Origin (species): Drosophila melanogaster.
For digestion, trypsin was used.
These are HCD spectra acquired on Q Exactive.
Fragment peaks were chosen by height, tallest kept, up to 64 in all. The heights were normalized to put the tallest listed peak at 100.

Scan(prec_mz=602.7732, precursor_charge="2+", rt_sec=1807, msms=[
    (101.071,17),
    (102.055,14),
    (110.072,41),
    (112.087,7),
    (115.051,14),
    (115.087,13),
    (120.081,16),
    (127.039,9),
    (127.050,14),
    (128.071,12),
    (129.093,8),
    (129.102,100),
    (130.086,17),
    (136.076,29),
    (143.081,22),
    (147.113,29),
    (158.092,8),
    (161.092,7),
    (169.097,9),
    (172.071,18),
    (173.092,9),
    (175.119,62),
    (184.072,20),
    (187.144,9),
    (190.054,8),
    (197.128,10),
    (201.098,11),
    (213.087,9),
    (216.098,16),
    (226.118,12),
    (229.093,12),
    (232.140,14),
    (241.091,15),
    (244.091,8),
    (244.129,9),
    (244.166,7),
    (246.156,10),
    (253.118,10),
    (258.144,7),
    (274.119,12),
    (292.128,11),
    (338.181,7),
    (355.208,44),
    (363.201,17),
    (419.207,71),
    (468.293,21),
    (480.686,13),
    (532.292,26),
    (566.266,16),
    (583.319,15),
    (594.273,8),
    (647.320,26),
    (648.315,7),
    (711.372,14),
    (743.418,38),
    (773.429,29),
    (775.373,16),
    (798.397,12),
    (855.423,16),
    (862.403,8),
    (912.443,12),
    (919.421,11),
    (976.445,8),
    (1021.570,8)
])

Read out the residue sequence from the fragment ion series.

The precursor is at m/z 602.7732, its charge is 2+, and its neutral mass is 1203.532 Da.

The y ions, taken from the C-terminus, build up from water plus a proton (19.018):
y1 175.119: +156.101 = R
y3 419.207: +244.088 = perhaps D + E, or M(+15.99) + P (order unknown)
y4 532.292: +113.085 = L/I
y5 647.320: +115.028 = D
y6 775.373: +128.053 = Q
y7 862.403: +87.030 = S
y8 919.421: +57.018 = G
y9 976.445: +57.024 = G
Gap between the last y ion and the whole peptide (MH+): 228.09 = perhaps D + L/I, or E + V, or M + P, or N + N (order unknown)

The b series goes from the N-terminus, and its starting value is a proton (1.007):
b 115.051: +114.044 = tentatively N, or G + G
b 172.071: +57.020 = G
b 229.093: +57.022 = G

Reading, N- to C-terminus: [114.044 Da]GGGGSQDL[244.088 Da]R (unresolved stretches are given as masses). Mass does not tell L from I, so L stands for either.

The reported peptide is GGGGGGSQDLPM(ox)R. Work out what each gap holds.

114.044: GG, 114.043 by calculation
244.088: PM(ox), 244.088 by calculation
Calculated mass 1203.530 Da; observed 1203.532 Da.

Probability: 0.90
Other contenders: GGGGGGSQDLP(ox)MR (prob. 0.05)
Peak annotations under the best match: y3 at 419.21, y1 at 175.12, y3-64 at 355.21, y4 at 532.29, y5 at 647.32, y4-64 at 468.29, b3 at 172.07, immonium Q at 101.07, y6 at 775.37, y5-64 at 583.32, b2 at 115.05, b4 at 229.09, a4 at 201.10, y8 at 919.42, y9 at 976.45, y1-17 at 158.09, y7 at 862.40, immonium R-17 at 112.09